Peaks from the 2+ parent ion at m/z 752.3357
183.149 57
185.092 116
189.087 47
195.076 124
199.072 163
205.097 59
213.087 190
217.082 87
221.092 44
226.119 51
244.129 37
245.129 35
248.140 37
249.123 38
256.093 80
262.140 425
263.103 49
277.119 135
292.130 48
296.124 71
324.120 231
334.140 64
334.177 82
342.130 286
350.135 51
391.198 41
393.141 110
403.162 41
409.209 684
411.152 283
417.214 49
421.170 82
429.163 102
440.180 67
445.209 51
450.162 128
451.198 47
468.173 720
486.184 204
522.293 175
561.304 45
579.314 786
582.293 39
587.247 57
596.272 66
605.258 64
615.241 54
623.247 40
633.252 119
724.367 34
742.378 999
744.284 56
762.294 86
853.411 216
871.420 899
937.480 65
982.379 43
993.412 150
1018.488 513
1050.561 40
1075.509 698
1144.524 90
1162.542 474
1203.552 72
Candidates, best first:
1. (pyro)-ETESGFEYGLFDK (0.75)
Observed mass: 1502.657 Da
Assigned peaks:
183.149 57 n/a
185.092 116 a2
189.087 47 internal ES-CO
195.076 124 b2-H2O
199.072 163 internal ES-H2O
205.097 59 internal GF
213.087 190 b2
217.082 87 internal ES
221.092 44 internal YG
226.119 51 n/a
244.129 37 y2-H2O
245.129 35 n/a
248.140 37 n/a
249.123 38 internal FE-CO
256.093 80 n/a
262.140 425 y2
263.103 49 internal FD
277.119 135 internal FE
292.130 48 internal SGF
296.124 71 n/a
324.120 231 b3-H2O
334.140 64 internal GFE
334.177 82 internal YGL
342.130 286 b3
350.135 51 internal EYG
391.198 41 y3-H2O
393.141 110 n/a
403.162 41 n/a
409.209 684 y3
411.152 283 b4-H2O
417.214 49 n/a
421.170 82 internal ESGF
429.163 102 b4
440.180 67 internal FEY
445.209 51 n/a
450.162 128 n/a
451.198 47 n/a
468.173 720 b5-H2O
486.184 204 b5
522.293 175 y4
561.304 45 y5-H2O
579.314 786 y5
582.293 39 n/a
587.247 57 n/a
596.272 66 n/a
605.258 64 a6
615.241 54 b6-H2O
623.247 40 n/a
633.252 119 b6
724.367 34 y6-H2O
742.378 999 y6
744.284 56 b7-H2O
762.294 86 b7
853.411 216 y7-H2O
871.420 899 y7
937.480 65 n/a
982.379 43 b9
993.412 150 n/a
1018.488 513 y8
1050.561 40 n/a
1075.509 698 y9
1144.524 90 y10-H2O
1162.542 474 y10
1203.552 72 n/a

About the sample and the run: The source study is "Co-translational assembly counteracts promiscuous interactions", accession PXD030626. This sample is of Saccharomyces cerevisiae origin. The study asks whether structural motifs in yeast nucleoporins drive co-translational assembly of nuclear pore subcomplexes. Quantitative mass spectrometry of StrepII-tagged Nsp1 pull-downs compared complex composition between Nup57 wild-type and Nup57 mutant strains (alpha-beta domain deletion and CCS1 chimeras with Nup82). Conditions of this sample: material: affinity pull-down eluate. Digestion enzyme: trypsin. The instrument was Orbitrap Fusion Lumos. Fragment peaks have been charge-reduced to 1+ wherever their charge could be determined.